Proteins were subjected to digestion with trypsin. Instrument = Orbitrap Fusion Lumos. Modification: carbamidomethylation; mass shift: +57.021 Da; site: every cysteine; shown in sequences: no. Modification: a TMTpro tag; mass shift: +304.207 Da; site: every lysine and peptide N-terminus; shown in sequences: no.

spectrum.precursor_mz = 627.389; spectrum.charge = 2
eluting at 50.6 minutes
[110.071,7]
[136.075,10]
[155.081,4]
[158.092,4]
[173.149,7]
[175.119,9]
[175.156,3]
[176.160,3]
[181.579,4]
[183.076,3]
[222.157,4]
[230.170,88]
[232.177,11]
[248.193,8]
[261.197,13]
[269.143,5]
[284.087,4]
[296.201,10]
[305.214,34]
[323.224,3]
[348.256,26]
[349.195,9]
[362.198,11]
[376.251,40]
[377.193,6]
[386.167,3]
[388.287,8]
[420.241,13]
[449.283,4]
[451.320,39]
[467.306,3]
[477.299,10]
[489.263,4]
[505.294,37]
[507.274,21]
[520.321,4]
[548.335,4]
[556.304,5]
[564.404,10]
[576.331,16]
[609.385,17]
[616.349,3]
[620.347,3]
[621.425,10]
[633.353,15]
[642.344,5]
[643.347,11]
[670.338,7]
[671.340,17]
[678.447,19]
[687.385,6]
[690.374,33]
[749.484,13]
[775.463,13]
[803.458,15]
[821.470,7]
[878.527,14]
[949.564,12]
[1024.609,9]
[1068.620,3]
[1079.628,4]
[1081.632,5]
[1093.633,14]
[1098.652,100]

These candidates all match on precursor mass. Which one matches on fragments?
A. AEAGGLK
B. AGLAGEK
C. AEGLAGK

A
The b and y ion matches total 12 for A, 4 for B and 6 for C.

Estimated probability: 99%
Explained peaks:
451.320,y1
564.404,y2
621.425,y3
678.447,y4
749.484,y5
878.527,y6
376.251,b1
505.294,b2
576.331,b3
633.353,b4
690.374,b5
803.458,b6
348.256,a1
477.299,a2
548.335,a3
775.463,a6
305.214,tag ion